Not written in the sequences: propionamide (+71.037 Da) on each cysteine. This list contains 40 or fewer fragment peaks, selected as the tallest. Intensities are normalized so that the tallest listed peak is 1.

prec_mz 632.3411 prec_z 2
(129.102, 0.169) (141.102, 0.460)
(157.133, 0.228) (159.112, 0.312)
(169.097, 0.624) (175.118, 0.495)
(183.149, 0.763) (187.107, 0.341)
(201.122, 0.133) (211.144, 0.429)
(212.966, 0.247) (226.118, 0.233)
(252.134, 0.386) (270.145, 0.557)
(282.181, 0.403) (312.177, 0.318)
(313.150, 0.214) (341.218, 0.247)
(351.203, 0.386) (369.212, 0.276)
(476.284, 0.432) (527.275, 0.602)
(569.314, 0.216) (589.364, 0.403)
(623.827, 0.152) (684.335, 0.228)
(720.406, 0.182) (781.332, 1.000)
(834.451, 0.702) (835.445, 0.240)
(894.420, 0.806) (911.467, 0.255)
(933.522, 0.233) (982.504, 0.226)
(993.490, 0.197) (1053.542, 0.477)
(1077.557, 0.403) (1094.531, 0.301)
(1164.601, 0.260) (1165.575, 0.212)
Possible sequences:
#1 VSGSVNMLSLTR: confident, 99%
Chemical formula: C52H94N16O18S
Calculated monoisotopic mass: 1262.6653 Da
Precursor mass error: +1.9 ppm
Share of listed intensity explained: 34%
From protein: Small ribosomal subunit protein uS5m (MRPS5, Q2KID9)
Location: 336-347
Species: Bos taurus
Observed mass: 1262.668 Da
Order not fixed by the main ion series: G3-S4, S9-T11
Interpreted peaks: 159.112 [a2], 169.097 [b2-H2O], 175.118 [y1], 187.107 [b2], 226.118 [b3-H2O], 313.150 [b4-H2O], 476.284 [y4], 589.364 [y5], 623.827 [p-NH3^2], 720.406 [y6], 834.451 [y7], 933.522 [y8], 1077.557 [y10], 1164.601 [y11]

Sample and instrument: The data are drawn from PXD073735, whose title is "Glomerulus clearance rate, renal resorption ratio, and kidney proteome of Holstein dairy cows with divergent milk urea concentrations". Source organism: Bos taurus. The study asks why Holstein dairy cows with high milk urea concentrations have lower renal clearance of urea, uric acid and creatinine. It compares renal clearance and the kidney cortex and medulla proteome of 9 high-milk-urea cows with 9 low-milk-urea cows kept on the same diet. Experimental condition: strain: German Holstein; material: kidney cortex and medulla; medium: total mixed ration, 15% crude protein. The sample was digested using trypsin. The data come from Q Exactive HF.